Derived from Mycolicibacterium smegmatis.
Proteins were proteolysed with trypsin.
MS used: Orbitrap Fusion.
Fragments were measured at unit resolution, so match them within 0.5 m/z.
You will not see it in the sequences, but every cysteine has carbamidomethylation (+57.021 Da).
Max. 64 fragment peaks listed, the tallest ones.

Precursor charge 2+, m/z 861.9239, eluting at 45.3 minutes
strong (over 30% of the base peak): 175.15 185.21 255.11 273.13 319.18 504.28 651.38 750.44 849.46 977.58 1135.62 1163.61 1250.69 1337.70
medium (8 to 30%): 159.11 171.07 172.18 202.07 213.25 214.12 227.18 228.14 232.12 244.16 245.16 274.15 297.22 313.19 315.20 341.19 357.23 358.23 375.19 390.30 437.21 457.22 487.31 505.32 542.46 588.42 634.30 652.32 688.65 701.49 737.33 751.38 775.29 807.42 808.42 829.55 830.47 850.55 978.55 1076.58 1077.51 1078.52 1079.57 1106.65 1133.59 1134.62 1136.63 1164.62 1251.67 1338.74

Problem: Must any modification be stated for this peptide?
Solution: No reportable modification.

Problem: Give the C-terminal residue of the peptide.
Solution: The residue is arginine (R).

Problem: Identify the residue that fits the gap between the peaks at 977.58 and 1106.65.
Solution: The peaks are 129.07 apart, matching glutamate (E) with residue mass 129.04.

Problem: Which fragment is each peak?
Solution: b2 at 171.07 | y1 at 175.15 | b3 at 228.14 | y2 at 232.12 | b4-H2O at 297.22 | b4 at 315.20 | y3 at 319.18 | a5 at 358.23 | y4 at 390.30 | y5-NH3 at 487.31 | y5 at 504.28 | y5 iso1 at 505.32 | y6-NH3 at 634.30 | y6 at 651.38 | y6 iso1 at 652.32 | y7 at 750.44 | y7 iso1 at 751.38 | y8 at 849.46 | y8 iso1 at 850.55 | y9 at 977.58 | y9 iso1 at 978.55 | y10 at 1106.65 | y11 at 1163.61 | y11 iso1 at 1164.62 | y12 at 1250.69 | y12 iso1 at 1251.67 | y13 at 1337.70 | y13 iso1 at 1338.74

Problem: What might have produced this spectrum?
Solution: IGGSASSGEQVVFNASGR
Confidence: 99%

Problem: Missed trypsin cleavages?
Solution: There are none.

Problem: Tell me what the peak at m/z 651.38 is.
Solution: The ion y6 gives the peak at m/z 651.38; it corresponds to the last 6 residues (FNASGR), charge 1+.

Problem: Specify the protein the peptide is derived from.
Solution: DNA topoisomerase 1 (topA, A0R5D9), residues 438 to 455.

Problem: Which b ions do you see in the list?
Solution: b2, b3 and b4.